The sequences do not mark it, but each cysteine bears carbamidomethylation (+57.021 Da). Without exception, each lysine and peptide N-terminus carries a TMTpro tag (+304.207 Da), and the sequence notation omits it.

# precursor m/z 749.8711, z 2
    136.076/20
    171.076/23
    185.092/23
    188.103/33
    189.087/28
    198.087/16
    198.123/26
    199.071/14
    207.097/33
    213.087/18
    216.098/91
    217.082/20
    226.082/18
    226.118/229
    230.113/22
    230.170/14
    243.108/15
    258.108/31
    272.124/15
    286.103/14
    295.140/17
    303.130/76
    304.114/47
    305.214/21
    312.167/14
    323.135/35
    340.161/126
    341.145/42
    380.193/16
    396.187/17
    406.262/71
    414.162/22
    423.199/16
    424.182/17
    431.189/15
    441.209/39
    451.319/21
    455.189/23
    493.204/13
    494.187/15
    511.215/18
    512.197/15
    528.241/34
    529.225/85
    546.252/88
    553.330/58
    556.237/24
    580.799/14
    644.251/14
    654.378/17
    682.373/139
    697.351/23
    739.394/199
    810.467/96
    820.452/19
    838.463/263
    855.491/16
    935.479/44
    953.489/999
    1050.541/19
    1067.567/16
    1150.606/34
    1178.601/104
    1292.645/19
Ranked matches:
1. TFEGVDPQNTS | firm, 99%
Mods: only the fixed ones | Chemical formula: C58[13C]7H100N14[15N]2O24 | Calculated monoisotopic mass: 1497.7272 Da | Precursor error: +0.3 ppm | Share of listed intensity explained: 86% | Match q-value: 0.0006 | Termini: one end was not made by the enzyme
Fragment assignments:
953.489	b6
838.463	b5
226.118	int. PQ
739.394	b4
682.373	b3
340.161	int. PQN
1178.601	b8
810.467	a5
216.098	int. NT
546.252	y5
529.225	y5-NH3
303.130	y3-H2O
406.262	b1
553.330	b2
304.114	y3-NH3
935.479	b6-H2O
341.145	int. DPQ
441.209	int. PQNT
1150.606	a8
528.241	y5-H2O
207.097	y2
188.103	int. NT-CO
189.087	y2-H2O
198.123	int. PQ-CO
455.189	int. DPQN
185.092	int. DP-CO
305.214	cleaved tag
820.452	b5-H2O
1050.541	b7
1292.645	b9
213.087	int. DP
654.378	a3
198.087	int. NT-H2O
243.108	int. QN
431.189	y4-H2O
272.124	int. GVD
644.251	y6-NH3

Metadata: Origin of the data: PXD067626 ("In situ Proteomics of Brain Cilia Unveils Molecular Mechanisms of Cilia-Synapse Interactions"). Species of origin: Mus musculus. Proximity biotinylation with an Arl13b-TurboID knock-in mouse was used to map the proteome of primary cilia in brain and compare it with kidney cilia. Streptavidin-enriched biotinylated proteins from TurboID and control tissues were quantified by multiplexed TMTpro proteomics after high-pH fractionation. Sample conditions: extract: streptavidin-enriched biotinylated proteins; fraction: fraction 3. Enzymatic digestion was performed using trypsin. Fragmented by HCD.